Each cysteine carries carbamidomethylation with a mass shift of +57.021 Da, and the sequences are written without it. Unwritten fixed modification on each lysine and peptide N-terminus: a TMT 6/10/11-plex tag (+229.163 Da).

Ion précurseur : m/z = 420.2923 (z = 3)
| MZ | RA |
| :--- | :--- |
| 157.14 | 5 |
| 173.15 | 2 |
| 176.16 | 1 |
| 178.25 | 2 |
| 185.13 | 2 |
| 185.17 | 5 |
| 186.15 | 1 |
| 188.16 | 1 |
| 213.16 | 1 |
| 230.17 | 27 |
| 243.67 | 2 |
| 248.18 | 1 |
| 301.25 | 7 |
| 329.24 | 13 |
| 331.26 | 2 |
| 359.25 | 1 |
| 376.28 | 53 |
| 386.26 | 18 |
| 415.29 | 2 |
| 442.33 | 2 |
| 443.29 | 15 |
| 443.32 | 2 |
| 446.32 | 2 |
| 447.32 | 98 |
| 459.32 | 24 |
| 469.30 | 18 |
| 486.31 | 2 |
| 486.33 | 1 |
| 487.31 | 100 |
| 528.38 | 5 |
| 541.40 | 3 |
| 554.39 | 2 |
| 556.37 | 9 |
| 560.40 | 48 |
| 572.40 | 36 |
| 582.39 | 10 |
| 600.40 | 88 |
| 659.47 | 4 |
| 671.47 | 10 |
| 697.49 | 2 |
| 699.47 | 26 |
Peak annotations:
- y1 +K, 376.28
- y2 +A, 447.32
- y3 +L, 560.40
- y4 +V, 659.47
- b1 +V, 329.24
- b2 +G, 386.26
- b3 +T, 487.31
- b4 +L, 600.40
- b5 +V, 699.47
- y1-NH3, 359.25
- b3-H2O, 469.30
- b4-H2O, 582.39
- a1, 301.25
- a3, 459.32
- a4, 572.40
- a5, 671.47
- int. LA-CO, 157.14
- int. LA, 185.13
- int. LV-CO, 185.17
- int. LV, 213.16
- cleaved tag, 230.17
Leading candidate: VGTLVLAK, 0.99
Precursor error: +9.9 ppm | Explained intensity: 91% | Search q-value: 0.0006 | Protein: Global transcriptional regulator CodY (codY, B8FRG7) | Location: 125-132 | Measured neutral mass: 1257.855 Da | Residues whose order the peaks leave open: none

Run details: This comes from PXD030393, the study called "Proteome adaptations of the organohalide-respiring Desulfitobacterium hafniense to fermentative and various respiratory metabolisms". The sample is from Desulfitobacterium hafniense DCB-2. Sample conditions: strain: DCB-2; material: cells; extract: OFF-Gel peptide fraction; fraction: 12. Protein digestion was performed with trypsin. The instrument in this experiment was Orbitrap Fusion Lumos; ions were fragmented by HCD.